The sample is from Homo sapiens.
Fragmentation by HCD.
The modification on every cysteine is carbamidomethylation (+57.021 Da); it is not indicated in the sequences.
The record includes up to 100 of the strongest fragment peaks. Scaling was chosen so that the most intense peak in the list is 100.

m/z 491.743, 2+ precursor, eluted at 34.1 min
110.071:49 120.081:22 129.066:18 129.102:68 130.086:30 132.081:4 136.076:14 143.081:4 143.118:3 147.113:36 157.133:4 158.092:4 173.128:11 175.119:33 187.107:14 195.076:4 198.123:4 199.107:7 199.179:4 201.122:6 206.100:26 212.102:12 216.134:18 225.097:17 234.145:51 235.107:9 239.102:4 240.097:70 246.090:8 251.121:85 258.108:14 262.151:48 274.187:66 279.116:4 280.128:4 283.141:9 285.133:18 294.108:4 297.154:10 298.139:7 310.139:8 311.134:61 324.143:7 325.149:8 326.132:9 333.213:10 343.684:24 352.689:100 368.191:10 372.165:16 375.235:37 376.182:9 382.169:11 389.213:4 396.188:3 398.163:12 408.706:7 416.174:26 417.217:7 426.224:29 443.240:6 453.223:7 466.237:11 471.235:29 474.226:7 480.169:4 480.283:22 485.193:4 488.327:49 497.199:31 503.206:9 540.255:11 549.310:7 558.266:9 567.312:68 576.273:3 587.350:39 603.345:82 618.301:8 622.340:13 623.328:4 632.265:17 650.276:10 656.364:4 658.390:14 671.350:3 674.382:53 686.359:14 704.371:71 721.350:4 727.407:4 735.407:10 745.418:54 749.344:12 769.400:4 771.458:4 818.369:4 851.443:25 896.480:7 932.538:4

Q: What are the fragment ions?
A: 110.07: Imm-H | 120.08: Imm-F | 129.10: y(1)-H2O | 130.09: y(1)-NH3 | 147.11: y(1) | 216.13: y(2)-H2O | 234.15: y(2) | 251.12: a(2) | 279.12: b(2) | 333.21: y(3) | 343.68: y(6)-H2O²⁺ | 352.69: y(6)²⁺ | 372.17: internal FHS | 398.16: b(3)-H2O | 416.17: b(3) | 417.22: y(7)-H2O²⁺ | 426.22: y(7)²⁺ | 471.24: internal HSFV | 480.28: y(4) | 485.19: b(4)-H2O | 503.21: b(4) | 567.31: y(5) | 632.27: b(5)-H2O | 650.28: b(5) | 686.36: y(6)-H2O | 704.37: y(6) | 721.35: a(6) | 749.34: b(6) | 818.37: b(7)-H2O | 851.44: y(7)

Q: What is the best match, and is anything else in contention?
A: MFHSFVSK
Confidence: confident, 99%
Competing matches: n/a